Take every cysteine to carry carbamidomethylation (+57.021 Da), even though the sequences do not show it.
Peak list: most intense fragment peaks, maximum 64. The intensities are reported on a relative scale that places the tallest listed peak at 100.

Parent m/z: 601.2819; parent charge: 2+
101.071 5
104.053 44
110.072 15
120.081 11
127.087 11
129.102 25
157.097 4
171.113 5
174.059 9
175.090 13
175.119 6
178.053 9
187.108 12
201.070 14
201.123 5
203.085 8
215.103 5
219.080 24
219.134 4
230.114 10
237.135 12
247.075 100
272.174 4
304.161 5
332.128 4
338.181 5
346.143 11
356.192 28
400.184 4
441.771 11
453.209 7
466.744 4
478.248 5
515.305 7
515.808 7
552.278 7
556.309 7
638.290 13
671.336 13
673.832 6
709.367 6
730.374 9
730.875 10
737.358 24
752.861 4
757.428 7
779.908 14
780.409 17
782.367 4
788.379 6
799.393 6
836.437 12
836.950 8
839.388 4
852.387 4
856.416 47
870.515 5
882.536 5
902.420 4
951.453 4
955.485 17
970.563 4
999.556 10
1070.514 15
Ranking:
- MDVGQDSIHVT (confident)
Mods: none
Error: +4.0 ppm
Bonds covered: 8 of 10
Protein match: von Willebrand factor (VWF, P04275)
Organism: Homo sapiens
Precursor neutral mass: 1200.549 Da
Peak labels:
101.071 5 Q immonium
104.053 44 M immonium
110.072 15 H immonium
120.081 11 none
127.087 11 none
129.102 25 int VG-CO
157.097 4 int VG
171.113 5 none
174.059 9 none
175.090 13 none
175.119 6 none
178.053 9 none
187.108 12 int DV-CO
201.070 14 none
201.123 5 y2-H2O
203.085 8 none
215.103 5 int DV
219.080 24 a2
219.134 4 y2
230.114 10 none
237.135 12 int HV
247.075 100 b2
272.174 4 none
304.161 5 none
332.128 4 none
338.181 5 y3-H2O
346.143 11 b3
356.192 28 y3
400.184 4 int DVGQ
441.771 11 none
453.209 7 int DSIH
466.744 4 none
478.248 5 y9(2+)
515.305 7 none
515.808 7 none
552.278 7 none
556.309 7 y5
638.290 13 none
671.336 13 y6
673.832 6 none
709.367 6 none
730.374 9 none
730.875 10 none
737.358 24 none
752.861 4 none
757.428 7 none
779.908 14 none
780.409 17 none
782.367 4 y7-NH3
788.379 6 none
799.393 6 y7
836.437 12 none
836.950 8 none
839.388 4 y8-NH3
852.387 4 none
856.416 47 y8
870.515 5 none
882.536 5 none
902.420 4 none
951.453 4 none
955.485 17 y9
970.563 4 none
999.556 10 none
1070.514 15 y10

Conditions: Sample origin: Homo sapiens. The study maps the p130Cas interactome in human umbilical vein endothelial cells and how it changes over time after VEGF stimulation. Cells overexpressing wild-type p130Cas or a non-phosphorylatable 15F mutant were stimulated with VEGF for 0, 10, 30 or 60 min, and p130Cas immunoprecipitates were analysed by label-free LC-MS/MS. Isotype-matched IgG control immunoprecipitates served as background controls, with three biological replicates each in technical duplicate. Experimental condition: strain: HUVEC; material: endothelial cell lysate immunoprecipitate; treatment: untreated; time: 0 min; method: nanoLC-MS/MS Q Exactive, label-free DDA. Ion dissociation was performed by HCD.